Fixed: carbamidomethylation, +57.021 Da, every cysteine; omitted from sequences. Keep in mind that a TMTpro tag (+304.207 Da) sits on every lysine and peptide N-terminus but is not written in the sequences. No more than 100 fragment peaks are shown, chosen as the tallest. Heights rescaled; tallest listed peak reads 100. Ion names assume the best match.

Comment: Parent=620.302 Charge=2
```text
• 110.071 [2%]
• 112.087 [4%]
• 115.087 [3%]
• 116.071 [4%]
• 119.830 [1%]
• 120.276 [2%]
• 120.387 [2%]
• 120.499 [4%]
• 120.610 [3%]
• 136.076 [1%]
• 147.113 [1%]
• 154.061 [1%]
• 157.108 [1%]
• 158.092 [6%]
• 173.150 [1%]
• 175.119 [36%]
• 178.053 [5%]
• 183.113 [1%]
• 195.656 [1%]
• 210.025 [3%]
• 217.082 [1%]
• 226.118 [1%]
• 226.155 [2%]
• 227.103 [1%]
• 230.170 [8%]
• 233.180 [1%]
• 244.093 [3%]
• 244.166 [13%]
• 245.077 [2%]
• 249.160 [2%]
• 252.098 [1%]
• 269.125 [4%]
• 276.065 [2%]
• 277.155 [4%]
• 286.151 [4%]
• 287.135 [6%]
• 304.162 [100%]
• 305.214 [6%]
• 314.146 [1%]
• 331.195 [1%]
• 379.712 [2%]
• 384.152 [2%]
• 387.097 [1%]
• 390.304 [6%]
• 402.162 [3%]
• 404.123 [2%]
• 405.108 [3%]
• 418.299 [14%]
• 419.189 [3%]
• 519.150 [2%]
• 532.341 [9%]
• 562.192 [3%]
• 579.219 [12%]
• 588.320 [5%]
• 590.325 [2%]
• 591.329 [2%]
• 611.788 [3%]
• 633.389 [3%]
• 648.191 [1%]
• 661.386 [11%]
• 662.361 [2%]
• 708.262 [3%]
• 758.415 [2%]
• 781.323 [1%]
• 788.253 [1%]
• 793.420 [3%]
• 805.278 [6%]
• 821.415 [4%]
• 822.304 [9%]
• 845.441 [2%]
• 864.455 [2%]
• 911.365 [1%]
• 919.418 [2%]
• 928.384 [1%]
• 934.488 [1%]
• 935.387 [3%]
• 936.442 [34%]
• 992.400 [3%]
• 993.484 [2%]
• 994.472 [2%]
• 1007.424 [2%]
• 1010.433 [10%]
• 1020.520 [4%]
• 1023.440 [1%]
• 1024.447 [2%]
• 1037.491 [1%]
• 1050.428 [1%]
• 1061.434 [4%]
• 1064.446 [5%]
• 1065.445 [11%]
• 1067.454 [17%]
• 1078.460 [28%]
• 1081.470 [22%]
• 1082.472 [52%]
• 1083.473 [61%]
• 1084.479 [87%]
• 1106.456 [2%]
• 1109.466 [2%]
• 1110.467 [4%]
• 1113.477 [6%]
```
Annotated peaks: 175.119 -> y1 +R; 304.162 -> y2 +E; 419.189 -> y3 +D; 579.219 -> y4 +C; 708.262 -> y5 +E; 822.304 -> y6 +N; 418.299 -> b1 +I; 532.341 -> b2 +N; 661.386 -> b3 +E; 821.415 -> b4 +C; 936.442 -> b5 +D; 157.108 -> y1-H2O; 158.092 -> y1-NH3; 286.151 -> y2-H2O; 287.135 -> y2-NH3; 402.162 -> y3-NH3; 562.192 -> y4-NH3; 805.278 -> y6-NH3; 919.418 -> b5-NH3; 390.304 -> a1; 633.389 -> a3; 793.420 -> a4; 611.788 -> precursor-NH3++; 387.097 -> internal ECD-H2O; 404.123 -> internal NEC; 405.108 -> internal ECD; 519.150 -> internal NECD; 112.087 -> immonium R-NH3; 305.214 -> cleaved tag
Call: INECDER
Posterior probability: 0.99
PTMs: only the fixed ones
Formula: C43[13C]7H83N13[15N]2O19S
Calculated mass: 1238.5886 Da
Matched intensity: 40%
Measured neutral mass: 1238.589 Da
Stretches of unproven order: none

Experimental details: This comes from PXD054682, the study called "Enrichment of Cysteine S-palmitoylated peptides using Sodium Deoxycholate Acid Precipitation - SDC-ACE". Organisms in this study: Acyrthosiphon pisum and Mus musculus. The sample: material: tissue membrane protein fraction (pooled TMT mix of six tissues); tmt channels: kidney, heart, brain, liver, brown adipose tissue, white adipose tissue (2 replicates each), tissue mixture; extract: SDC-ACE enriched de-palmitoylated peptides; method: TMTpro labelling, high pH RP fractionation, Orbitrap Exploris 480, HCD; fraction: high pH fraction 05. Cleavage enzyme: trypsin. Fragmentation = HCD.